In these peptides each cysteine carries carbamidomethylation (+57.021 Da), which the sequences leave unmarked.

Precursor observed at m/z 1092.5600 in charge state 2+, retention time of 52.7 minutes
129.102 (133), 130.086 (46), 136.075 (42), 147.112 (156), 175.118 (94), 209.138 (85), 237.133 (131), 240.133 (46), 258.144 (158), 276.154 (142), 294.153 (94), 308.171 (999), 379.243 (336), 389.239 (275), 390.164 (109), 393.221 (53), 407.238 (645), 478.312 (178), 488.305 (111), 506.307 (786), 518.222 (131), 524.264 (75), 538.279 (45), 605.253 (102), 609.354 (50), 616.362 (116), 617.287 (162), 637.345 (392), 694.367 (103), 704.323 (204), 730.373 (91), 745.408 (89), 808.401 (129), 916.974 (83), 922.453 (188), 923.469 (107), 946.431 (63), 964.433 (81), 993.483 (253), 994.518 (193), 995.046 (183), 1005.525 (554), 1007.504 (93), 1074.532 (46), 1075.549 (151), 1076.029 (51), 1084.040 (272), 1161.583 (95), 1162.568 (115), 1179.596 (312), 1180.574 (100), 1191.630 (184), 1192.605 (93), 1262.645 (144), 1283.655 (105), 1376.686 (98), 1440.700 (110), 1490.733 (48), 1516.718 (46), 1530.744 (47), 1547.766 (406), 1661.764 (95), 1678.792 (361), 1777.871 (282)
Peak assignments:
b3 308.171
b5 506.307
b4 407.238
y8 1005.525
y14 1547.766
b6 637.345
y15 1678.792
a4 379.243
b12 1179.596
y16 1777.871
y3 389.239
precursor-NH3^2+ 1084.040
b10 993.483
b9 922.453
y10 1191.630
a5 478.312
int. PYQ[Deamidated]QV 617.287
y2-H2O 258.144
y1 147.112
y11 1262.645
y2 276.154
y1-H2O 129.102
int. PYQ[Deamidated]Q 518.222
int. HV 237.133
b8 808.401
y5 616.362
b12-NH3 1162.568
y4 488.305
int. PYQ[Deamidated] 390.164
b7 694.367
y12 1376.686
y15-NH3 1661.764
b12-H2O 1161.583
int. GHV 294.153
y18^2+ 1007.504
int. PYQ[Deamidated]QVI 730.373
y6 745.408
int. HV-CO 209.138
int. GHVV 393.221
a6 609.354
y13 1490.733
y14-NH3 1530.744
y1-NH3 130.086
b11-H2O 1074.532
immonium Y 136.075
Top candidate: LGHVVMGNNAVSPYQ[Deamidated]QVIEK
P(correct): 95%
Other contenders: LGHVVMGNNAVSPYQQ[Deamidated]VIEK 5%
Positional isomers that this scan does not fully resolve.
Mods: deamidation on Q15
Chemical formula: C96H154N26O30S
Monoisotopic mass: 2183.1045 Da
Intensity explained: 83%
Protein match: Eukaryotic translation initiation factor 3 subunit E (EIF3E, P60228)
Location: 388-407
Precursor neutral mass: 2183.105 Da

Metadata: In terms of species, the sample is from Homo sapiens. Experimental condition: run type: fraction series; strain: HEK293; material: cells; dose: 1 mg peptide; fraction: 04. The digestion used trypsin. Spectra were acquired by HCD fragmentation.